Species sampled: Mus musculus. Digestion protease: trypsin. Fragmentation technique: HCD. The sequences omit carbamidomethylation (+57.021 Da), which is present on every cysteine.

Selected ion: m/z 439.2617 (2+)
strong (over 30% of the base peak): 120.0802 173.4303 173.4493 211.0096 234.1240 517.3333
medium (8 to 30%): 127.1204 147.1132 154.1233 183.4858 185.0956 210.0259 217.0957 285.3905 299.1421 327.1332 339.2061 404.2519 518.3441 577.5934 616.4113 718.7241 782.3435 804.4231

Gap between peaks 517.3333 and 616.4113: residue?
A gap of 99.0780 fits valine (V), residue mass 99.0684.

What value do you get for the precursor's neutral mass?
Take the m/z, subtract 1.00728, multiply what remains by 2, and you get 876.509 Da.

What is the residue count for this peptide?
8 residues in total.

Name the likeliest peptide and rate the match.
{"NFVLGSIK": "almost certain"}

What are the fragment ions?
120.0802: imm. F, 147.1132: y1, 234.1240: a2, 404.2519: y4, 517.3333: y5, 616.4113: y6

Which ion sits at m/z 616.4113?
The signal at m/z 616.4113 is annotated y6: the last 6 residues (VLGSIK), charge 1+.